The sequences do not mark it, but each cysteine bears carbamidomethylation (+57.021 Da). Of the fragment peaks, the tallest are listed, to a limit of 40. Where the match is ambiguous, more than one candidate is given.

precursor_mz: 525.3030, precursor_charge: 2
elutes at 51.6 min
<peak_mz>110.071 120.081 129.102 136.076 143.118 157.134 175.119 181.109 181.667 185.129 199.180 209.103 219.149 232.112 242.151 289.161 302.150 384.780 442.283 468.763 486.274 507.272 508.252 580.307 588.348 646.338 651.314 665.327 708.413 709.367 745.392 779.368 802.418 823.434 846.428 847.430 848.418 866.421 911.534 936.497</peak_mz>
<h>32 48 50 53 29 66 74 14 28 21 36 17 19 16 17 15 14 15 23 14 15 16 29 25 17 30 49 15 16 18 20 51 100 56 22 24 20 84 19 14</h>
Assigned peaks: [(175.119, "y1"), (823.434, "y6"), (136.076, "imm Y"), (199.180, "a2"), (580.307, "y4"), (708.413, "y5"), (936.497, "y7"), (468.763, "y7^2")]
Peptide matches:
- LLDKEYLR	99%
PTMs: none | Elemental formula: C48H80N12O14 | Monoisotopic mass: 1048.5917 Da | Error: -0.2 ppm | Cleavages seen: 5 of 7 | Observed mass: 1048.591 Da | Order not fixed by the main ion series: E5-L7

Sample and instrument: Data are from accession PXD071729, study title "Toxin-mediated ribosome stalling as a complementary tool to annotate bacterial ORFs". In terms of species, the sample is from Mycobacterium tuberculosis H37Rv. Proteolytic enzyme: trypsin. The spectra were recorded on Orbitrap Eclipse.